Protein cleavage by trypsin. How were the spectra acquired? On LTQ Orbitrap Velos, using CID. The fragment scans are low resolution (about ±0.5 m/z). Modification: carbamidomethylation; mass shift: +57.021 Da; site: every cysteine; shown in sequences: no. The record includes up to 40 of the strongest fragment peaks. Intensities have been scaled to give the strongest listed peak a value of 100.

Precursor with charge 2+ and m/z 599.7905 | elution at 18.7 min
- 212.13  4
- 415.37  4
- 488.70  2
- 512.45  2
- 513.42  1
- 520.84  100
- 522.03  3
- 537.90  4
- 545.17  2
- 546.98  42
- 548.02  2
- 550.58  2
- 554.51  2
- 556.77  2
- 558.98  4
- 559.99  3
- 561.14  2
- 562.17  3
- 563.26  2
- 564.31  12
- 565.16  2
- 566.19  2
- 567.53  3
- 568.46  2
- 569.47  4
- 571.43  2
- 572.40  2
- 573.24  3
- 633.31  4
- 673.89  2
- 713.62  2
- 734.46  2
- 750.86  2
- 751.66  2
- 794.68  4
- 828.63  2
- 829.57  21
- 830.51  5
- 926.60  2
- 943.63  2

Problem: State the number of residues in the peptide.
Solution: Length: 11 residues.

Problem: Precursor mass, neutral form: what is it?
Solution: The value is 1197.566 Da, the product of (m/z − 1.00728) and 2.

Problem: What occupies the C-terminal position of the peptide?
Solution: R, arginine.

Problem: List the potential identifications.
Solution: ASPNPVAM(ox)ETR(+10)
How sure: 0.99

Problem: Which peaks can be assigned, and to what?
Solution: {"y3": 415.37, "y9(2+)": 520.84, "y4-NH3": 545.17, "y4": 562.17, "y10(2+)": 564.31, "y5": 633.31, "y7": 829.57, "y7 13C": 830.51, "y8": 943.63}

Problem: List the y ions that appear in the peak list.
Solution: y3, y4, y5, y7, y8, y9 and y10.

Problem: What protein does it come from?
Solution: Histone deacetylase complex subunit SAP130 (Sap130, Q8BIH0), residues 438 to 448.